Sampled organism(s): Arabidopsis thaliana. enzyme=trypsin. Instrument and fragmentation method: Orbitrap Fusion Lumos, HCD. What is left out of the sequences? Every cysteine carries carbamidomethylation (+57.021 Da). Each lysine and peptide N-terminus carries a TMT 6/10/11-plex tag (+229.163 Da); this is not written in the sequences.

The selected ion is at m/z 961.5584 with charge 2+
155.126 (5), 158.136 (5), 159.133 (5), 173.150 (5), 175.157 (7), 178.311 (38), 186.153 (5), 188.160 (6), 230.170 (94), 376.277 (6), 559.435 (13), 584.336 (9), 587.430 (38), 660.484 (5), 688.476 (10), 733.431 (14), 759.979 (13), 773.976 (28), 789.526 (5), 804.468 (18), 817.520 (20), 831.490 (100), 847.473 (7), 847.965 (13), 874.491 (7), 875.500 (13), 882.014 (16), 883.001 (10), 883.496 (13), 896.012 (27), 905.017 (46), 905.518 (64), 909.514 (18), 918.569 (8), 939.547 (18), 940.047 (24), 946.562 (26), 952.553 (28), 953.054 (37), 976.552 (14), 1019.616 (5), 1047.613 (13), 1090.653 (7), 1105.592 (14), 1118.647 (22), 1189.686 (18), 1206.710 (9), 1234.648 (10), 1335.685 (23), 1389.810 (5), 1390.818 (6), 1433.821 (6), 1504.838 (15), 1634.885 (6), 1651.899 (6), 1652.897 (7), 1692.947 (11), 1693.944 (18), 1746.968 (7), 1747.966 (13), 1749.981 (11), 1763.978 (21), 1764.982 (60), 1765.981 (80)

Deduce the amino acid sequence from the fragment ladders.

Given a precursor m/z of 961.5584 and a charge of 2+, the neutral mass equals 1921.102 Da.

Here is the y series, read from the C-terminus and starting from water plus a proton (19.018):
y 733.431: +714.413 = a gap that this step does not resolve
y 804.468: +71.037 = A
y 875.500: +71.032 = A
y 976.552: +101.052 = T
y 1105.592: +129.040 = E
y 1234.648: +129.056 = E
y 1335.685: +101.037 = T
Delta (MH+ - last y): 586.42 = K(+229.16) with the terminal +229.16

We read the b series from the N-terminus, starting from a proton (1.007):
b1 587.430: +586.423 = K(+229.16) with the terminal +229.16
b2 688.476: +101.046 = T
b3 817.520: +129.044 = E
b4 946.562: +129.042 = E
b5 1047.613: +101.051 = T
b6 1118.647: +71.034 = A
b7 1189.686: +71.039 = A
(MH+ - H2O) less the final b ion: 714.41 = a gap that this step does not resolve

Sequence with mass gaps: KTEETAA[714.413].

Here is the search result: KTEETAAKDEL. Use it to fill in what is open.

714.413 = K(tmt)DEL (calculated 714.411)
Its calculated mass is 1921.098 Da, and the precursor gives 1921.102.

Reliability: 99%
Ions assigned: 230.170 (cleaved tag) | 559.435 (a1+) | 587.430 (b1+) | 660.484 (a2+) | 688.476 (b2+) | 733.431 (y4+) | 773.976 (b8++) | 789.526 (a3+) | 804.468 (y5+) | 817.520 (b3+) | 831.490 (b9++) | 875.500 (y6+) | 896.012 (b10++) | 918.569 (a4+) | 946.562 (b4+) | 952.553 (precursor-H2O++) | 953.054 (precursor-NH3++) | 976.552 (y7+) | 1019.616 (a5+) | 1047.613 (b5+) | 1090.653 (a6+) | 1105.592 (y8+) | 1118.647 (b6+) | 1189.686 (b7+) | 1234.648 (y9+) | 1335.685 (y10+)